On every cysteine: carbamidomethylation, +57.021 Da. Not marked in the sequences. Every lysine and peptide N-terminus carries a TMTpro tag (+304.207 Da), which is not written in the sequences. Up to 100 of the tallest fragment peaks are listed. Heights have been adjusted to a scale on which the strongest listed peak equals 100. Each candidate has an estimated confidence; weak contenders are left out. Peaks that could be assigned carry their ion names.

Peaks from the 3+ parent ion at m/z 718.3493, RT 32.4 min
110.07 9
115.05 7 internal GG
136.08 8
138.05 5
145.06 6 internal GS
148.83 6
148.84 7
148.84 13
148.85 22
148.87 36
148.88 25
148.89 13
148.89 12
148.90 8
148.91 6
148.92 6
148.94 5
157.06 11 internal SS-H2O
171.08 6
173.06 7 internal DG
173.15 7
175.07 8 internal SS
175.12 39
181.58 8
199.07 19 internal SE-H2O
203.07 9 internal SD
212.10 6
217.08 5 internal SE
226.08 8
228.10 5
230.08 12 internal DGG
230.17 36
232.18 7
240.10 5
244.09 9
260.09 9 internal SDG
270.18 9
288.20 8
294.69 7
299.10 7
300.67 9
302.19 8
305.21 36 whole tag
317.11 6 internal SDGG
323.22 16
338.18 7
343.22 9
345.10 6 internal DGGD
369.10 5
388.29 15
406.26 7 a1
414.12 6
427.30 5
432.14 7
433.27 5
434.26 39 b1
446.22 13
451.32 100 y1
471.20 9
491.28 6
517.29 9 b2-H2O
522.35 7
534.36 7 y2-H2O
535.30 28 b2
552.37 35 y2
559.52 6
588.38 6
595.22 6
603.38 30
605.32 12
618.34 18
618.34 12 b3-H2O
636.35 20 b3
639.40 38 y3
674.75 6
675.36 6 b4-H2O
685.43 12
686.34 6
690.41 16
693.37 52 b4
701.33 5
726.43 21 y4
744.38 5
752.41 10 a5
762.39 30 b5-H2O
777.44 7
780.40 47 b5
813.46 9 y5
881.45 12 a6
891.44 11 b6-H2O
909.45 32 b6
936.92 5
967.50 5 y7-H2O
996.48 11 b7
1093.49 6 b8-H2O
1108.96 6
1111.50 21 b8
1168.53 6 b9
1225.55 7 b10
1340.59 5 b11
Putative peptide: ETTGSESDGGDSSSTK
Conf.: confident
Modifications: only the fixed ones; Molecular formula: C73[13C]14H143N19[15N]4O39; Source protein: SH3 domain-containing kinase-binding protein 1 (Sh3kbp1, Q8R550)

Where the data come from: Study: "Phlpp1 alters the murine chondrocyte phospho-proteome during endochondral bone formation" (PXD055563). Biological source: Mus musculus. Sample details: material: chondrocytes; extract: total protein (unenriched); fraction: 10. Proteins were subjected to digestion with trypsin. Measured on Orbitrap Fusion Lumos.